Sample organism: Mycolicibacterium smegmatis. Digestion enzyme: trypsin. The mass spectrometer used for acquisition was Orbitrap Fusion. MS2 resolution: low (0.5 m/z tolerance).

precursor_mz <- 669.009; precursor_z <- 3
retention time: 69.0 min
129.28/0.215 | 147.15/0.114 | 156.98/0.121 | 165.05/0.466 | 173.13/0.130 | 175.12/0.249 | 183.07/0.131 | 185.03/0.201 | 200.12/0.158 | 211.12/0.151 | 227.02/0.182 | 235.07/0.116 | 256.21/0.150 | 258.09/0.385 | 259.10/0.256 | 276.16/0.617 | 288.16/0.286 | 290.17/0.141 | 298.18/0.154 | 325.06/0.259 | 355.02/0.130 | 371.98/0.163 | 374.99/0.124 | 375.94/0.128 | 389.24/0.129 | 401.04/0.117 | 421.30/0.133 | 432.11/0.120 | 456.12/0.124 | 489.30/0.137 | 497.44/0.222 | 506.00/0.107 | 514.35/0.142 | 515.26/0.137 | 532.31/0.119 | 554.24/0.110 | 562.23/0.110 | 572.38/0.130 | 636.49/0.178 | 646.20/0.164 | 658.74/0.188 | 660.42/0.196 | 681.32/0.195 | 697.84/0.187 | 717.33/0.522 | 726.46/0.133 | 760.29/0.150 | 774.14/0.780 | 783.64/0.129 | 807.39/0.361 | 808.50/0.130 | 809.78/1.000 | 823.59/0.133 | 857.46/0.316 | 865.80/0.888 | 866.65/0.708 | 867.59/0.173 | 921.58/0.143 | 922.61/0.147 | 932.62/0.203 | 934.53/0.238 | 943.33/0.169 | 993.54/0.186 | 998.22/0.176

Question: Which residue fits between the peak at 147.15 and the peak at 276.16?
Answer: Difference 129.01, in line with glutamate (E) (residue mass 129.04).

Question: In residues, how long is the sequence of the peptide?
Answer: Length: 18 residues.

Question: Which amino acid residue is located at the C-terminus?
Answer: That is lysine (K).

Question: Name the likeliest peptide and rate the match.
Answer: AALANHSLSFADFLRDEK [99%]

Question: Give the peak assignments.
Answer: y1 at 147.15, y2 at 276.16, y5 at 660.42, y6 at 807.39, y7 at 922.61, y8 at 993.54, y8^2 at 497.44, b3 at 256.21, b16^2 at 865.80, y6 M+1 at 808.50

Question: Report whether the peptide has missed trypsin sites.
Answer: 1: after R15.

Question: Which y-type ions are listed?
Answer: y1, y2, y5, y6, y7 and y8.